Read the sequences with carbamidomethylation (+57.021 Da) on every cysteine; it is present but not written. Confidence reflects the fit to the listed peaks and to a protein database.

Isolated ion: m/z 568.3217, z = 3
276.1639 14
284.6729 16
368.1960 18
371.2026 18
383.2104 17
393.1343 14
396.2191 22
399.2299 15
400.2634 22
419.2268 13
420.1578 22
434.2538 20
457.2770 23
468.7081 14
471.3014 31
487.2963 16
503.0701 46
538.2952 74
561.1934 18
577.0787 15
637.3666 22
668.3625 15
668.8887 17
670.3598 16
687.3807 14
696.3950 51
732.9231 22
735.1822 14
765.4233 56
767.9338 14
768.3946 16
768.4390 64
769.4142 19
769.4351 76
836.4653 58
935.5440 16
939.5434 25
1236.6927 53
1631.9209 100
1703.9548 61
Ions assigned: 400.2634 is y3 +KPR; 471.3014 is y4 +A; 768.4390 is y7 +AEP; 434.2538 is y8++ +V; 1236.6927 is y12; 767.9338 is y16++; 1631.9209 is y17 +P; 368.1960 is b5; 538.2952 is b7 +VA; 637.3666 is b8 +V; 765.4233 is b9 +Q; 836.4653 is b10 +A; 935.5440 is b11 +V; 276.1639 is y5-NH3++
Sequences that fit:
* APAGAVAVQAVAEPAKPR - 99%
Elemental formula: C75H127N23O22
Matched intensity: 48%
Bonds covered: 11 of 17
From protein: histidine kinase (cckA, A0A0H3C8Q4)
Residues: 545-562
Species: Caulobacter vibrioides
Precursor neutral mass: 1701.943 Da
Residues the ladder does not order: A3-A5, A12-P14, K16-R18

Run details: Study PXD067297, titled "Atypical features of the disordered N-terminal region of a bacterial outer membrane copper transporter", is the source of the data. The specimen is from Caulobacter vibrioides NA1000. Sample details: strain: NA1000; medium: PYE. Digest: trypsin. Analysis was carried out on timsTOF Pro.